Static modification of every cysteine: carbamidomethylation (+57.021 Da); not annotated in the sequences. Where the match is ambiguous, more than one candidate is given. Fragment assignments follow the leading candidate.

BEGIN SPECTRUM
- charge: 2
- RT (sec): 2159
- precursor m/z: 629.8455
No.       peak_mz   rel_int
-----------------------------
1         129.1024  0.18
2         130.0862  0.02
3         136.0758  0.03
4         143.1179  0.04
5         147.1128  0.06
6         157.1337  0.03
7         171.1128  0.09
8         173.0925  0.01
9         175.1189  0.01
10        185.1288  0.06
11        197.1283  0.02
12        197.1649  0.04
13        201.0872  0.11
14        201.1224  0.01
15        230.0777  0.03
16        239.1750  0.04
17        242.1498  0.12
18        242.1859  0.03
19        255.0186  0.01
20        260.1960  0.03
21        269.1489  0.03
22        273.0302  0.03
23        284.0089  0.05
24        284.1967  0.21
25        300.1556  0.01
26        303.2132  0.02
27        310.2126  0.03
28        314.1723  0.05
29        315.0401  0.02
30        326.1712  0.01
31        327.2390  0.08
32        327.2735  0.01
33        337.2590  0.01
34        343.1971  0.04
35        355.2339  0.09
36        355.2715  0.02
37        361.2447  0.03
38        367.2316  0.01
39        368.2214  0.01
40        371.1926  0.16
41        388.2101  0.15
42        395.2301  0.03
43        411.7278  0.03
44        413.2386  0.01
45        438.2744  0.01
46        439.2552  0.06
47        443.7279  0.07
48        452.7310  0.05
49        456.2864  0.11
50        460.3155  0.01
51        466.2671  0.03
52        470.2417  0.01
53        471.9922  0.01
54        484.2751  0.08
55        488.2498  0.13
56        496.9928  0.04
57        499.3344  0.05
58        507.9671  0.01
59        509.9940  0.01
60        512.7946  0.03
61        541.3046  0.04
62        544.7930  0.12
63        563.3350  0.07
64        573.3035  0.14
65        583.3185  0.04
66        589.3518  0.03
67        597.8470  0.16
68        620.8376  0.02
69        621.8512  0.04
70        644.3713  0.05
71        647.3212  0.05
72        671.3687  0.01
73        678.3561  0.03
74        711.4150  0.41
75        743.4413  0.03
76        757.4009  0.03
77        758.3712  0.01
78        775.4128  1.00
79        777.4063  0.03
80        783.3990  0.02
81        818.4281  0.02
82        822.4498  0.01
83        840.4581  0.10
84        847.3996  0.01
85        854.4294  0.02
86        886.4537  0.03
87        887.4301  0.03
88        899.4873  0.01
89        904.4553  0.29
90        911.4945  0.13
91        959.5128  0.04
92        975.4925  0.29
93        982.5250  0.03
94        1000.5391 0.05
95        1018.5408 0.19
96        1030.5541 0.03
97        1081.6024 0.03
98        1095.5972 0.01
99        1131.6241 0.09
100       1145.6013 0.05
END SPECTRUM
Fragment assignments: y1+ = 147.1128, y2+ = 303.2132, y4+ = 563.3350, y5+ = 678.3561, y6+ = 775.4128, y6++ = 388.2101, y7+ = 904.4553, y7++ = 452.7310, y8+ = 975.4925, y8++ = 488.2498, y9++ = 544.7930, y10+ = 1145.6013, y10++ = 573.3035, b2+ = 171.1128, b3+ = 284.1967, b4+ = 355.2339, b5+ = 484.2751, y1-H2O+ = 129.1024, y1-NH3+ = 130.0862, y4-CH4SO+ = 499.3344, y6-CH4SO+ = 711.4150, y6-H2O+ = 757.4009, y7-CH4SO+ = 840.4581, y7-NH3+ = 887.4301, y7-H2O++ = 443.7279, y8-CH4SO+ = 911.4945, y9-CH4SO++ = 512.7946, y10-CH4SO+ = 1081.6024, y10-CH4SO++ = 541.3046, b5-H2O+ = 466.2671, a2+ = 143.1179, a4+ = 327.2390, prec-CH4SO++ = 597.8470, prec-H2O++ = 620.8376, int(LA-CO) = 157.1337, int(AE-CO) = 173.0925, int(LA) = 185.1288, int(AE) = 201.0872, int(GLA) = 242.1498, int(LAE) = 314.1723, int(GLAE) = 371.1926
First choice: LGLAEPDM[Oxidation]LRK (high, 99%)
PTMs: oxidation on M8; Share of listed intensity explained: 73%; Bonds covered: 9 of 10; Protein: Origin recognition complex subunit 6 (ORC6, Q9Y5N6); Stretches of unproven order: M8-L9

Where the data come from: The sample derives from Homo sapiens. The digest was prepared with trypsin. Fragmentation = HCD.